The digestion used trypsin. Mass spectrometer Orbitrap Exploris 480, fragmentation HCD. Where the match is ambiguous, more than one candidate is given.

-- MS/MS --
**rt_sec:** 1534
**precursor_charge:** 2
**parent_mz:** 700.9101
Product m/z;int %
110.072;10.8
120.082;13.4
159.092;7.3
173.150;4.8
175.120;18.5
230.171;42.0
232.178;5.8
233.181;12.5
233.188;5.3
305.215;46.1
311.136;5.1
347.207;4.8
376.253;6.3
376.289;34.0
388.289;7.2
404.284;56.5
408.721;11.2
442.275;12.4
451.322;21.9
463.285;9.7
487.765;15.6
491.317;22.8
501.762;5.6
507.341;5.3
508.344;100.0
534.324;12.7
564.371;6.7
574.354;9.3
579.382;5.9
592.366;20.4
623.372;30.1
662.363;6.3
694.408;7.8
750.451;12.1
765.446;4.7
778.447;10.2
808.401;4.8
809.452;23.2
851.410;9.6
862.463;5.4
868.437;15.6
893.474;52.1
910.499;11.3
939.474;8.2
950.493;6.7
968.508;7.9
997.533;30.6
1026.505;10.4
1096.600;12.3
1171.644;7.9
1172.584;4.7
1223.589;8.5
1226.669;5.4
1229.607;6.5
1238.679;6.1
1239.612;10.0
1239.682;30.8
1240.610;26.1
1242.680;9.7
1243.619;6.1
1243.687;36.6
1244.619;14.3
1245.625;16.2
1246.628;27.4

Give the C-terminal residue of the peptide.
It is lysine (K).

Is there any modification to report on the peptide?
Yes (a TMTpro tag on the N-terminus and a TMTpro tag on K7).

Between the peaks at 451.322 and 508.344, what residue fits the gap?
It works out to 57.022, which fits glycine (G) (residue mass 57.021).

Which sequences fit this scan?
(tmtpro)-VSTWDGK(tmtpro) (very high)

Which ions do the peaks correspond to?
159.092 -> immonium W, 305.215 -> whole tag, 376.289 -> a1, 404.284 -> b1, 451.322 -> y1, 491.317 -> b2, 508.344 -> y2, 564.371 -> a3, 574.354 -> b3-H2O, 592.366 -> b3, 623.372 -> y3, 750.451 -> a4, 778.447 -> b4, 809.452 -> y4, 893.474 -> b5, 910.499 -> y5, 950.493 -> b6, 997.533 -> y6
Looks chimeric with: (tmtpro)-ASAPSGSFFAR (2+, m/z 701.38): 175.120 -> y1, 463.285 -> b2, 534.324 -> b3, 862.463 -> b7, 868.437 -> y8, 939.474 -> y9, 1026.505 -> y10